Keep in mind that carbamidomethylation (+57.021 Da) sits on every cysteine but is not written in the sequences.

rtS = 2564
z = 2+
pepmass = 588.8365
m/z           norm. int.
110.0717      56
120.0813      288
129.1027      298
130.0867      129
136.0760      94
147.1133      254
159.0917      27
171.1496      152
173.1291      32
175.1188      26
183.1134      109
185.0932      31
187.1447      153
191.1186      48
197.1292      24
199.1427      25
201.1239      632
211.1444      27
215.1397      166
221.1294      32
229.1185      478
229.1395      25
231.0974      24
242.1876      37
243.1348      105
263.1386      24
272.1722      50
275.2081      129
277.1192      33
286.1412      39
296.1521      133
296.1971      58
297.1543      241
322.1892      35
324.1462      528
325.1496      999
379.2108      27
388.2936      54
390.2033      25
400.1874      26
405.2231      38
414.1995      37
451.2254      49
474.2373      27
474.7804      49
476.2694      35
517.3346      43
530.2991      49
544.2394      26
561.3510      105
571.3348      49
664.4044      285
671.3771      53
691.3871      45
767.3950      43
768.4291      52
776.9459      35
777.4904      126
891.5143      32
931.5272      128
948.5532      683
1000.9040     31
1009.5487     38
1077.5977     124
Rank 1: VEGNLFEIKK
ID confidence: secure
Modified residues: none | Monoisotopic mass: 1175.6550 Da | Order not fixed by the main ion series: none
Annotated peaks:
147.1133  y1
275.2081  y2
388.2936  y3
517.3346  y4
664.4044  y5
777.4904  y6
948.5532  y8
474.7804  y8^2
1077.5977  y9
229.1185  b2
286.1412  b3
400.1874  b4
129.1027  y1-18
130.0867  y1-17
931.5272  y8-17
530.2991  y9-18^2
201.1239  a2
215.1397  int(EI-28)
242.1876  int(IK)
243.1348  int(EI)
277.1192  int(FE)
390.2033  int(LFE)
414.1995  int(EGNL)
120.0813  imm. F

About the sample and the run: Sample from Homo sapiens. Fragmentation | HCD.